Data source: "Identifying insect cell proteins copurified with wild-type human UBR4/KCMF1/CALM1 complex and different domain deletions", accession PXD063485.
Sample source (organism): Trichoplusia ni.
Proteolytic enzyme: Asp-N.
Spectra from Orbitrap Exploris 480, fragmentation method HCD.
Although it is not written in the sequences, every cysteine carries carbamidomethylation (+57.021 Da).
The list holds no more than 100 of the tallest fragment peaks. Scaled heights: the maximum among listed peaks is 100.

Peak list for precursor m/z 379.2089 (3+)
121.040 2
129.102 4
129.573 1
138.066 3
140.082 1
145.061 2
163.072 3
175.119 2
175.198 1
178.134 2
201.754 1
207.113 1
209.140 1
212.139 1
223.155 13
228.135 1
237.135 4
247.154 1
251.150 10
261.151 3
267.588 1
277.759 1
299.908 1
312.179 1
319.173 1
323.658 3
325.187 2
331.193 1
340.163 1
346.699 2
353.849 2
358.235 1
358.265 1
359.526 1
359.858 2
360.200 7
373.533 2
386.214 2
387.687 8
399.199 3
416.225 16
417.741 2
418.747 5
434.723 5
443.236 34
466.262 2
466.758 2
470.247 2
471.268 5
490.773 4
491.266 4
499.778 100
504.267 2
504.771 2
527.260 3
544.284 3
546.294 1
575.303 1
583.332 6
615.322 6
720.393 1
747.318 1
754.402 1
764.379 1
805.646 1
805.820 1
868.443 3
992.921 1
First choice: HLNRAQPRSG (confidence 99%)
Calculated mass: 1134.6006 Da; Intensity explained: 70%; Bonds covered: 8 of 9; From protein: Uncharacterized abhydrolase domain-containing protein DDB_G0269086-like (LOC113499605, A0A7E5W617); Location: 240-249; Organism: Trichoplusia ni; Peptide ends: one end was not made by the enzyme; Order not fixed by the main ion series: S9-G10
Peak annotations:
163.072	y(2)
319.173	y(3)
416.225	y(4)
544.284	y(5)
615.322	y(6)
386.214	y(7)^2+
443.236	y(8)^2+
499.778	y(9)^2+
251.150	b(2)
261.151	b(4)^2+
720.393	b(6)
145.061	y(2)-18
399.199	y(4)-17
527.260	y(5)-17
754.402	y(7)-17
868.443	y(8)-17
434.723	y(8)-17^2+
490.773	y(9)-18^2+
491.266	y(9)-17^2+
504.267	b(4)-17
575.303	b(5)-17
223.155	a(2)
373.533	precursor-17^3+
228.135	int LN
470.247	int NRAQ